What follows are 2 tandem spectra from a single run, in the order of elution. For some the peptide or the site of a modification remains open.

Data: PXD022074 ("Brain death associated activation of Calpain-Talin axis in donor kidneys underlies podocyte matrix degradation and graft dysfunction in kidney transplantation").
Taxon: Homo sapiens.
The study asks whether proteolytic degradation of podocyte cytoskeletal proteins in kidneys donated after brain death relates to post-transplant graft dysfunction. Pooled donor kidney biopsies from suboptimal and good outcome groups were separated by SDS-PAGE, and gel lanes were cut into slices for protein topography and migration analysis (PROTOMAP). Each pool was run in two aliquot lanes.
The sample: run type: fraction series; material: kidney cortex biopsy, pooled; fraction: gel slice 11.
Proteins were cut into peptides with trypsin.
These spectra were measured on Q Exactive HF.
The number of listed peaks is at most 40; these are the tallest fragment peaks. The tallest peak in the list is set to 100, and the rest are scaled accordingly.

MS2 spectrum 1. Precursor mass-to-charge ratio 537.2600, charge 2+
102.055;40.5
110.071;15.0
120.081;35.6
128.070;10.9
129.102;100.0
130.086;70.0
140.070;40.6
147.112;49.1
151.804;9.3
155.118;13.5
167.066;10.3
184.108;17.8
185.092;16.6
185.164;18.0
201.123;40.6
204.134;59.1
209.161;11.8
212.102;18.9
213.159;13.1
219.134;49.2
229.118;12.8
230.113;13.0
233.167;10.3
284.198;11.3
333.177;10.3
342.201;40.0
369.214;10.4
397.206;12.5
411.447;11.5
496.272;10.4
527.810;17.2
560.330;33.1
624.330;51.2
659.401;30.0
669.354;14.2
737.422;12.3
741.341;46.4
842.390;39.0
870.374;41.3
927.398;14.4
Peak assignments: -
Possible identities: no peptide assigned
Neutral mass: 1072.505 Da

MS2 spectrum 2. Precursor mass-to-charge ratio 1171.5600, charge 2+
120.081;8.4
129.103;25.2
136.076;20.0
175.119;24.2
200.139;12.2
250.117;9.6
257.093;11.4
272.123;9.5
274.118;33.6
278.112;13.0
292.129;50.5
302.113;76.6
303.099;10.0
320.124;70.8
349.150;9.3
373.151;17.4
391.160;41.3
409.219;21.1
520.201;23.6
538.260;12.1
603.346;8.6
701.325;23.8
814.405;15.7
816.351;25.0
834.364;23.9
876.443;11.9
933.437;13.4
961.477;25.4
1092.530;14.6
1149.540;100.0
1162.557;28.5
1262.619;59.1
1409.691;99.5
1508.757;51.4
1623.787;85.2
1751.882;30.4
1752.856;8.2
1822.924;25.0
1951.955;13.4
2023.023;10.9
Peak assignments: y1 175.119 | y3 409.219 | y4 538.260 | y5 701.325 | y6 814.405 | y7 961.477 | y8 1092.530 | y9 1149.540 | y10 1262.619 | y11 1409.691 | y12 1508.757 | y13 1623.787 | y14 1751.882 | y14^2 876.443 | y15 1822.924 | y16 1951.955 | y17 2023.023 | b2 320.124 | b3 391.160 | b4 520.201 | b7 834.364 | b8 933.437 | b2-18 302.113 | b2-17 303.099 | b3-18 373.151 | b7-18 816.351 | a2 292.129 | precursor-18^2 1162.557 | internal AK 200.139 | internal AEA 272.123 | imm(F) 120.081 | imm(Y) 136.076
Possible identities: {"[Acetyl]-NYAEAKDVFLGMFLYEYAR": "85%", "other": "15%"}
Error: -1.5 ppm
Organism: Homo sapiens
Neutral mass: 2341.105 Da